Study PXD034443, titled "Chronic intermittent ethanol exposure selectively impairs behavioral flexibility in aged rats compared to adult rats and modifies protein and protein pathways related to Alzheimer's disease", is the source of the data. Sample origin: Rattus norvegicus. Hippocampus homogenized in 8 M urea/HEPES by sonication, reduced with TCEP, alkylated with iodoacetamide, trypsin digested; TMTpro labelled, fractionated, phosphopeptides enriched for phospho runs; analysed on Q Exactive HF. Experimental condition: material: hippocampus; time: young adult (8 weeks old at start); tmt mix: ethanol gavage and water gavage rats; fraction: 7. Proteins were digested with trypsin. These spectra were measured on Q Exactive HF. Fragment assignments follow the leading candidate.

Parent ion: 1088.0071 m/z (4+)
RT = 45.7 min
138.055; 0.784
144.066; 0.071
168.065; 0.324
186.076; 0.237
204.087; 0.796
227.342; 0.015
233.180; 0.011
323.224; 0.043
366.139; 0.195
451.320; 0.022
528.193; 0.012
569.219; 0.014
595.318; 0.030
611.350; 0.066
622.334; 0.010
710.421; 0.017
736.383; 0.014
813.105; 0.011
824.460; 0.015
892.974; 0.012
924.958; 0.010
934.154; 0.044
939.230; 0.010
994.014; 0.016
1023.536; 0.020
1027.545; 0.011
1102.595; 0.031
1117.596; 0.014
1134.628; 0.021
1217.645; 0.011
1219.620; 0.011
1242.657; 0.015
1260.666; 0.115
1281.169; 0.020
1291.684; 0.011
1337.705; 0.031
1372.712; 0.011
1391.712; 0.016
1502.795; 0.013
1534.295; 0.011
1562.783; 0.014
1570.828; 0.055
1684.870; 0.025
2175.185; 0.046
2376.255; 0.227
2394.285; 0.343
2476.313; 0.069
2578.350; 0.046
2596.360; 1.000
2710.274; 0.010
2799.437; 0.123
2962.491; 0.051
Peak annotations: HexNAc fragment = 138.06; HexNAc fragment = 144.07; HexNAc-2H2O = 168.07; HexNAc-H2O = 186.08; HexNAc = 204.09; HexHexNAc = 366.14; y1 = 451.32; Hex2HexNAc = 528.19; b8 2+ = 595.32; y2 = 611.35; y3 = 710.42; b11 2+ = 736.38; y4 = 824.46; Y2 3+ = 934.15; b7 = 1102.60; y7-NH3 = 1117.60; y7 = 1134.63; b9-H2O = 1242.66; b9 = 1260.67; Y4 2+ = 1562.78; b12 = 1570.83; b13 = 1684.87; Y0 = 2394.29; Y3 = 2962.49
Match: [+304.2071]-LNQASFHSAPNVNVC[+57.0215]K[+304.2071] with an N-glycan of about 1955 Da, composition not settled
Match confidence: very likely, 90%
Neutral mass: 4347.999 Da